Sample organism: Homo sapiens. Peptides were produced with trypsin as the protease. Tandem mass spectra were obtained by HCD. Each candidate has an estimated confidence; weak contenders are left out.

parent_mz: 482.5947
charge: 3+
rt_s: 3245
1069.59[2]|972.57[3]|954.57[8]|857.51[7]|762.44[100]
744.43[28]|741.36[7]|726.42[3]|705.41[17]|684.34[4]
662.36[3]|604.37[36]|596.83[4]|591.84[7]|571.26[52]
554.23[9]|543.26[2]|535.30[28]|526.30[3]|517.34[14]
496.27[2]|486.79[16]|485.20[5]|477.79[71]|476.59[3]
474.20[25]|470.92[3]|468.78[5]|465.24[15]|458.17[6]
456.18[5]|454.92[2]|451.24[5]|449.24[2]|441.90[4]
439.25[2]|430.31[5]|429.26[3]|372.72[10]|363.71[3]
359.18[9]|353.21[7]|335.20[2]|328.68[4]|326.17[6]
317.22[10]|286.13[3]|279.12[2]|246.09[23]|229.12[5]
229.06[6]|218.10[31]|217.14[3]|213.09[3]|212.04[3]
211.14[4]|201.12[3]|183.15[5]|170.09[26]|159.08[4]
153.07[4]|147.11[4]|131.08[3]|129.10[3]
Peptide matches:
1) NMIDPLGTSSLGLK 99%
Formula: C62H108N16O21S
Precursor mass error: +1.9 ppm
Explained intensity: 83%
Bond coverage: 11 of 13
From protein: Sodium- and chloride-dependent glycine transporter 2 (SLC6A5, Q9Y345)
Organism: Homo sapiens
Observed mass: 1444.762 Da
Residues whose order the peaks leave open: N1-M2, G12-L13
Interpreted peaks:
y8: 762.44
y10-H2O++: 477.79
b5: 571.26
y6: 604.37
a2: 218.10
y8-H2O: 744.43
y11-H2O++: 535.30
b4: 474.20
b2: 246.09
y7: 705.41
y10++: 486.79
y5: 517.34
y3: 317.22
y8-H2O++: 372.72
b3: 359.18
b5-NH3: 554.23
y10-H2O: 954.57
b7: 741.36
y9-H2O: 857.51
y12-H2O++: 591.84
y7++: 353.21
b2-NH3: 229.06
int. IDP: 326.17
y4: 430.31
int. PL-CO: 183.15
int. ID: 229.12
b6: 684.34
y1: 147.11
int. PL: 211.14
int. GT: 159.08
parent-H2O+++: 476.59
y9-H2O++: 429.26
int. DP: 213.09
int. GT-CO: 131.08
y10: 972.57
y1-H2O: 129.10
int. SL: 201.12
a5: 543.26
y11-H2O: 1069.59